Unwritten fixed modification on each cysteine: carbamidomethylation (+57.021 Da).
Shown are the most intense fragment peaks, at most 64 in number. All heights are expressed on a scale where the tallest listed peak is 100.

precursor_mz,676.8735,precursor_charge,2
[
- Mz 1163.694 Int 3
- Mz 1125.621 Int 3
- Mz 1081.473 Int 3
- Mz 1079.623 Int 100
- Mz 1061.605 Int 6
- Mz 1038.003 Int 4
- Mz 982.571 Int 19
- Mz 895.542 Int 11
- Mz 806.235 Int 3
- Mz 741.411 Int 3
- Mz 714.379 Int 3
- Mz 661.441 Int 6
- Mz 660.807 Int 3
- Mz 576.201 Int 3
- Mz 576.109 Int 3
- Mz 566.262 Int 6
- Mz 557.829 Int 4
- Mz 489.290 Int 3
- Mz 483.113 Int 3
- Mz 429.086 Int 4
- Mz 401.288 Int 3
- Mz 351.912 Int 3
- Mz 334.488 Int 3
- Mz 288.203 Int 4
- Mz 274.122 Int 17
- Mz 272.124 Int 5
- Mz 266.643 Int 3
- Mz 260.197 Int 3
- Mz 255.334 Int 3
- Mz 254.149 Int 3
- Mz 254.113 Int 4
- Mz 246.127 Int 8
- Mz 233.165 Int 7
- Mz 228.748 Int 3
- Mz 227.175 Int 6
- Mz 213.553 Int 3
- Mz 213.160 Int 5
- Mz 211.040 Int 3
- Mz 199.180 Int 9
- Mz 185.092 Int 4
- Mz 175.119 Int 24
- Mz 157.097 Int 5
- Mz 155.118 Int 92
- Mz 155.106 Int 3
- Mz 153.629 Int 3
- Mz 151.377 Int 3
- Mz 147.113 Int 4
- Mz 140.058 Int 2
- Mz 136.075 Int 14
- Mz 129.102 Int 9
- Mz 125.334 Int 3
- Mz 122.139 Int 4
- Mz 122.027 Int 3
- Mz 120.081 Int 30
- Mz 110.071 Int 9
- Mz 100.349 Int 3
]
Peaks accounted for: {"immonium F": 120.081, "int(PS-CO)": 157.097, "y1": 175.119, "int(PS)": 185.092, "int(LL-CO)": 199.180, "int(LL)": 227.175, "a2": 246.127, "int(PSS-H2O)": 254.113, "int(PSS)": 272.124, "b2": 274.122, "y2": 288.203, "y3": 401.288, "int(PSSFF)": 566.262, "y5": 661.441, "y7": 895.542, "y8": 982.571, "y9-H2O": 1061.605, "y9": 1079.623}
Best hit: [Carbamyl]-VMPSSFFLLLR, probability 0.99
Molecular formula: C64H101N15O15S
Mass error: +0.2 ppm
Explained intensity: 53%
Cleavages seen: 7 of 10
Source protein: TIP41-like protein (TIPRL, O75663)
Taxon: Homo sapiens
Measured neutral mass: 1351.732 Da
Order not shown by the fragments: V1-M2, S5-F6, F7-L8

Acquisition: Source organism: Homo sapiens. Recorded for this sample: clinical group: histologically normal; time: fetal; material: placenta; extract: SDS-PAGE gel protein fractionation; method: gel fractionation, LTQ Orbitrap Velos; fraction: 17. The sample was digested using trypsin. Peptides were fragmented with HCD.